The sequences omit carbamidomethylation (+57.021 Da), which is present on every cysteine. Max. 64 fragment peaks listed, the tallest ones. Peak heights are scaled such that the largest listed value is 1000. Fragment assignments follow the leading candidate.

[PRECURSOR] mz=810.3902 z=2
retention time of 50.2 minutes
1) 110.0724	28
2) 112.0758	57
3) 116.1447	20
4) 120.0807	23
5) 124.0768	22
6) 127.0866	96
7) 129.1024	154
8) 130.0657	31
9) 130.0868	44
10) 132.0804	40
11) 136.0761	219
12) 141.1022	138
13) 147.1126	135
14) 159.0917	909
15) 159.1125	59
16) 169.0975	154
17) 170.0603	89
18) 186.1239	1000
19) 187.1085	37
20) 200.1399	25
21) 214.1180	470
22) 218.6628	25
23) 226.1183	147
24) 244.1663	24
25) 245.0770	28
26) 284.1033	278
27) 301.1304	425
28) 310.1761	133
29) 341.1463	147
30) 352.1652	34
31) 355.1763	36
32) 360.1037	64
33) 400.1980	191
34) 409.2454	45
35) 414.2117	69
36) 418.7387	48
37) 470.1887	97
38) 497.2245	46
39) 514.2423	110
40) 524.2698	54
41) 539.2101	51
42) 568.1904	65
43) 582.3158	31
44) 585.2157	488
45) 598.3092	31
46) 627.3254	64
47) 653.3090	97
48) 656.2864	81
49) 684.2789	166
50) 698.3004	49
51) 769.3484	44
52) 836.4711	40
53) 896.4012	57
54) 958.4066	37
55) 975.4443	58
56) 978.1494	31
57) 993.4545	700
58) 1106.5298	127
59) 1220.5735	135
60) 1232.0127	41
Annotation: 147.1126 is y1 +K, 310.1761 is y2 +Y, 409.2454 is y3 +V, 524.2698 is y4 +D, 653.3090 is y5 +E, 896.4012 is y7 +QD, 993.4545 is y8 +P, 497.2245 is y8^2+, 1106.5298 is y9 +L, 1220.5735 is y10 +N, 214.1180 is b2 +NV, 400.1980 is b3 +W, 514.2423 is b4 +N, 627.3254 is b5 +L, 129.1024 is y1-H2O, 130.0868 is y1-NH3, 975.4443 is y8-H2O, 186.1239 is a2, 226.1183 is internal PQ, 245.0770 is internal DE, 301.1304 is internal WN, 341.1463 is internal PQD, 360.1037 is internal DED, 414.2117 is internal WNL, 470.1887 is internal PQDE, 585.2157 is internal PQDED, 684.2789 is internal PQDEDV, 136.0761 is Y immonium, 159.0917 is W immonium
Call: NVWNLPQDEDVYK
Confidence in the match: 99%
Calculated mass: 1618.7627 Da; Bond coverage: 10 of 12; Protein match: Iron-containing alcohol dehydrogenase (TPE_1963, S5ZP92); Location: 315-327; Observed mass: 1618.766 Da

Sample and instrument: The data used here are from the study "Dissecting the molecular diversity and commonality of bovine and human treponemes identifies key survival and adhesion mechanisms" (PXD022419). Sample details: organism: Treponema pedis; material: cell pellet. The proteins had been digested by trypsin. The instrument in this experiment was Q Exactive.